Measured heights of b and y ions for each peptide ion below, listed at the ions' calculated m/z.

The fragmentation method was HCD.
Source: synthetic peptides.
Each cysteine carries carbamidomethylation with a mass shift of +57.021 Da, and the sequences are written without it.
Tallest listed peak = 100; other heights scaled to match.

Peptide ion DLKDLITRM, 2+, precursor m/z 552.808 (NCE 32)
150.058 1 y_1
229.118 4 b_2
306.159 2 y_2
357.213 5 b_3
407.207 13 y_3
438.752 50 y_7²⁺
472.240 10 b_4
478.282 5 b_8²⁺
495.294 19 y_8²⁺
520.291 26 y_4
585.324 5 b_5
633.375 35 y_5
698.408 2 b_6
748.402 100 y_6
799.456 1 b_7
876.497 28 y_7

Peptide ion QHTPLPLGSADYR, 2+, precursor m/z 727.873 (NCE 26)
175.119 9 y_1
266.125 34 b_2
338.182 56 y_2
367.172 28 b_3
439.722 3 y_8²⁺
577.309 3 b_5
595.314 7 y_11²⁺
663.844 4 y_12²⁺
668.300 9 y_6
878.437 46 y_8
991.521 3 y_9
1088.573 100 y_10
1117.564 2 b_11
1189.621 34 y_11

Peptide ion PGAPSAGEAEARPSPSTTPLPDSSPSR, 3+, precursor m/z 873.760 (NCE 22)
155.081 31 b_2
175.119 14 y_1
226.119 96 b_3
323.171 10 b_4
410.203 12 b_5
478.246 12 y_9²⁺
481.241 17 b_6
533.268 39 y_5
547.765 13 b_12²⁺
688.334 17 b_15²⁺
745.348 36 y_7
832.897 41 b_18²⁺
841.429 28 y_16²⁺
867.384 34 b_10
876.947 38 y_17²⁺
955.484 27 y_9
976.987 37 y_19²⁺
1044.006 35 b_22²⁺
1070.019 55 y_21²⁺
1105.538 25 y_22²⁺
1149.054 25 y_23²⁺
1197.580 100 y_24²⁺
1261.609 20 y_26²⁺

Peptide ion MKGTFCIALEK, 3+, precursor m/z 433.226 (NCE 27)
147.113 41 y_1
260.143 5 b_2
276.155 25 y_2
363.159 16 b_6²⁺
367.199 12 y_6²⁺
389.239 30 y_3
440.733 3 y_7²⁺
460.277 100 y_4
565.280 16 b_5
573.361 63 y_5
583.816 22 y_10²⁺
725.311 31 b_6
733.391 25 y_6
838.395 3 b_7

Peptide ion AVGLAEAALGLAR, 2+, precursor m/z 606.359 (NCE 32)
171.113 9 b_2
175.119 11 y_1
228.134 6 b_3
246.156 7 y_2
341.218 15 b_4
359.240 6 y_3
412.255 3 b_5
416.262 43 y_4
529.346 29 y_5
541.298 5 b_6
600.383 56 y_6
612.335 4 b_7
671.420 89 y_7
683.372 3 b_8
853.478 8 b_10
871.500 100 y_9
1037.599 1 b_12

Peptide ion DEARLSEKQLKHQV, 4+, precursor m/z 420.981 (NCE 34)
118.086 24 y_1
236.611 8 b_4²⁺
245.077 37 b_2
246.145 17 y_2
256.153 1 y_4²⁺
312.695 3 y_5²⁺
316.114 1 b_3
337.198 1 y_8³⁺
376.724 7 y_6²⁺
383.204 33 y_3
440.772 15 y_7²⁺
455.937 8 y_11³⁺
472.215 6 b_4
479.260 4 b_12³⁺
479.616 100 y_12³⁺
505.293 9 y_8²⁺
511.299 22 y_4
521.946 3 b_13³⁺
522.630 19 y_13³⁺
548.809 10 y_9²⁺
585.299 2 b_5
585.809 1 b_10²⁺
605.351 4 y_10²⁺
624.383 12 y_5
649.857 2 b_11²⁺
672.331 2 b_6
718.386 4 b_12²⁺
752.441 5 y_6
801.374 3 b_7
929.469 2 b_8

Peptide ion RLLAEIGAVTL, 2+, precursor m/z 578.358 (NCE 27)
132.102 8 y_1
233.150 79 y_2
270.192 1 b_2
292.182 1 b_5²⁺
332.218 5 y_3
348.724 1 b_6²⁺
377.235 13 b_7²⁺
383.277 1 b_3
412.753 21 b_8²⁺
454.314 2 b_4
460.277 1 y_5
462.287 10 b_9²⁺
512.811 48 b_10²⁺
573.361 1 y_6
583.356 8 b_5
696.440 12 b_6
702.403 1 y_7
753.462 18 b_7
824.499 74 b_8
923.567 100 b_9
1024.615 9 b_10

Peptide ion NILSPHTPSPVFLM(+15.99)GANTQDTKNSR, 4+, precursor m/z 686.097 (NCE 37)
175.119 20 y_1
228.134 100 b_2
252.648 2 y_4²⁺
262.151 24 y_2
303.172 11 y_5²⁺
341.218 23 b_3
360.685 4 y_6²⁺
376.194 45 y_3
424.715 4 y_7²⁺
428.250 3 b_4
474.251 4 b_9²⁺
475.239 22 y_8²⁺
504.289 27 y_4
532.260 26 y_9²⁺
567.779 19 y_10²⁺
596.289 61 y_11²⁺
605.337 88 y_5
645.846 4 b_12²⁺
662.362 6 b_6
669.807 49 y_12²⁺
720.363 79 y_6
726.349 27 y_13²⁺
763.410 17 b_7
799.883 15 y_14²⁺
804.416 5 b_15²⁺
827.413 3 b_23³⁺
848.422 44 y_7
849.417 23 y_15²⁺
897.944 15 y_16²⁺
941.460 3 y_17²⁺
947.480 19 b_18²⁺
947.495 19 b_9
949.470 53 y_8
989.986 13 y_18²⁺
1011.509 3 b_19²⁺
1040.510 5 y_19²⁺
1063.513 68 y_9
1069.023 3 b_20²⁺
1134.550 16 y_10
1143.616 17 b_11
1191.571 65 y_11
1290.684 7 b_12
1338.607 12 y_12
1451.691 5 y_13
1598.759 4 y_14

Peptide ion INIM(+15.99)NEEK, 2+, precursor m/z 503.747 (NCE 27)
147.113 7 y_1
228.134 64 b_2
276.155 9 y_2
333.642 1 y_5²⁺
341.218 9 b_3
390.184 11 y_6²⁺
405.198 1 y_3
447.205 11 y_7²⁺
488.254 3 b_4
519.241 18 y_4
666.276 46 y_5
731.339 2 b_6
779.360 100 y_6
860.382 3 b_7
893.403 90 y_7